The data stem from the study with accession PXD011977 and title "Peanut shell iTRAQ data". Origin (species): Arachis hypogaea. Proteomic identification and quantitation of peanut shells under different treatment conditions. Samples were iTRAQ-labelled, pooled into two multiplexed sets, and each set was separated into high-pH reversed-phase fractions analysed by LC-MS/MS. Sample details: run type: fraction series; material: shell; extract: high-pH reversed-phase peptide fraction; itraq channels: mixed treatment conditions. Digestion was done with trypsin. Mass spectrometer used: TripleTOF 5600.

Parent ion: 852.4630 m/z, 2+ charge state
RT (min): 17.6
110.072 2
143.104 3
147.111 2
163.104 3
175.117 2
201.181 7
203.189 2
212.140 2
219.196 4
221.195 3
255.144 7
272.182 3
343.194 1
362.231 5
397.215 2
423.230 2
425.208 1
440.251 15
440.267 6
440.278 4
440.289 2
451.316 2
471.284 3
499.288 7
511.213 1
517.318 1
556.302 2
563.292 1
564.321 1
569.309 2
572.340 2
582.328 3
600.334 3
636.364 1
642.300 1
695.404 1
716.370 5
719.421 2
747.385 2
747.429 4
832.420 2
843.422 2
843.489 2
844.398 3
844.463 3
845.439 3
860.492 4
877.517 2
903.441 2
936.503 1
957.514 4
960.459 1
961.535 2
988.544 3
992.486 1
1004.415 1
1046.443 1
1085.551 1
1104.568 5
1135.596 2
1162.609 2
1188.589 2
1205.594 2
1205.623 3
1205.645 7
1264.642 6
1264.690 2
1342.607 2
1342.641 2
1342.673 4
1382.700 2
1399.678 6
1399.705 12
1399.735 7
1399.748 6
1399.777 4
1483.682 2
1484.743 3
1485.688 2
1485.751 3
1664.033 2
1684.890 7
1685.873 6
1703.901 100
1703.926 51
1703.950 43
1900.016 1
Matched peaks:
* 175.117 = y_1
* 440.267 = y_4
* 569.309 = y_5
* 716.370 = y_6
* 957.514 = y_8
* 1104.568 = y_9
* 1205.623 = y_10
* 1342.673 = y_11
* 362.231 = b_1
* 499.288 = b_2
* 600.334 = b_3
* 860.492 = b_5
* 988.544 = b_6
* 1135.596 = b_7
* 1264.642 = b_8
* 255.144 = y_2-NH3
* 423.230 = y_4-NH3
* 1188.589 = y_10-NH3
* 582.328 = b_3-H2O
* 572.340 = a_3
* 1703.901 = p
* 110.072 = imm H
Proposed peptides:
1) [iTRAQ8plex]-GHTFIQFEPAPR - 99%
Mods: an iTRAQ 8-plex tag on the N-terminus | Error: +1.0 ppm | Intensity explained: 39% | Backbone bonds with an ion: 9 of 11 | Neutral mass: 1702.911 Da | Residues whose order the peaks leave open: P9-P11